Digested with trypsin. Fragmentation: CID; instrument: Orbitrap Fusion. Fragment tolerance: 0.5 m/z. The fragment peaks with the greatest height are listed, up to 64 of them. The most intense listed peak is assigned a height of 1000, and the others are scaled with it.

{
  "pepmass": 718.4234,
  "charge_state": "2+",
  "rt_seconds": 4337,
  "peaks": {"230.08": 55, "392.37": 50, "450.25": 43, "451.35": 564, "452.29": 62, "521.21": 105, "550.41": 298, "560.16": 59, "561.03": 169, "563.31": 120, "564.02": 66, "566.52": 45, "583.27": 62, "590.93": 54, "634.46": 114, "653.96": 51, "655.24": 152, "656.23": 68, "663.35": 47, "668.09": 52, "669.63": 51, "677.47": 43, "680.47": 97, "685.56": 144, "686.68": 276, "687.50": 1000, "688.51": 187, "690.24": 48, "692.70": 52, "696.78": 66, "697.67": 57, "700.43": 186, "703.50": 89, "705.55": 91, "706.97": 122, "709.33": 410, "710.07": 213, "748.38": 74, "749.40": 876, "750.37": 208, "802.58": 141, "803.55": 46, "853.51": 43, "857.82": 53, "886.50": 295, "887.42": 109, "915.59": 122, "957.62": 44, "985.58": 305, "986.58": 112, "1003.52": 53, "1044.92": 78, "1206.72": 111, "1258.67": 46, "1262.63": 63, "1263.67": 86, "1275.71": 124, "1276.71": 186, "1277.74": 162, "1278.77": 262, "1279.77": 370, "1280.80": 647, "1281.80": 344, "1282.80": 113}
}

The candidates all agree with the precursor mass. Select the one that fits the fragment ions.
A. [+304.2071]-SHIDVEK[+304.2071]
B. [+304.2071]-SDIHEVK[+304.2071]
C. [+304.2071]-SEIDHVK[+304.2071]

Option C. Ion types: b and y; matched: 4 for A, 6 for B and 12 for C.

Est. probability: 0.99
Identified fragments:
392.37 b1
451.35 y1
452.29 y1 M+1
521.21 b2
550.41 y2
634.46 b3
687.50 y3
688.51 y3 M+1
709.33 precursor-H2O++
749.40 b4
750.37 b4 M+1
802.58 y4
803.55 y4 M+1
886.50 b5
887.42 b5 M+1
915.59 y5
957.62 a6
985.58 b6
986.58 b6 M+1